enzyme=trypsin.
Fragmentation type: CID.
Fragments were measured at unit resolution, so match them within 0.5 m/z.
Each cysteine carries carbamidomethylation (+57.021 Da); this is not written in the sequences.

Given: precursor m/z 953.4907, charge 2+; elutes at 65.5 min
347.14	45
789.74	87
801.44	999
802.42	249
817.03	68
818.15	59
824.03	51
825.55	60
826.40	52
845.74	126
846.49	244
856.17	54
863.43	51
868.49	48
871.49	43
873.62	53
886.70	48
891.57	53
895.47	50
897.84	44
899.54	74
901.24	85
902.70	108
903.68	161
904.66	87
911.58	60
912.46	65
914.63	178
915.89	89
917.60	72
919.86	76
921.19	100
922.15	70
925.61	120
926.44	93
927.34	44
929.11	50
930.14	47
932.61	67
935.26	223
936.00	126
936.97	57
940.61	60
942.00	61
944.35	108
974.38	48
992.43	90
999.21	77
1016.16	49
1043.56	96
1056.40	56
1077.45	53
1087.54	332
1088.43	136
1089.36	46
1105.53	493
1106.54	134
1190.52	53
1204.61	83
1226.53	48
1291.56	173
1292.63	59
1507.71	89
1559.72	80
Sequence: TILASETM[Oxidation]EIPEEVTVK (99%)
Modifications: oxidation on M8; Chemical formula: C82H140N18O31S; Calculated monoisotopic mass: 1904.9653 Da; Observed mass: 1904.967 Da; Order taken from the database: T1-I2, S5-E6, P11-V14, T15-K17
Interpreted peaks: 347.14 y3, 789.74 y14++, 801.44 y7, 802.42 y7 iso1, 846.49 y15++, 863.43 b8, 914.63 y8, 944.35 precursor-H2O++, 974.38 b9-H2O, 992.43 b9, 1043.56 y9, 1077.45 a10, 1087.54 b10-H2O, 1088.43 b10-H2O iso1, 1105.53 b10, 1106.54 b10 iso1, 1190.52 y10, 1291.56 y11, 1292.63 y11 iso1, 1507.71 y13, 1559.72 b14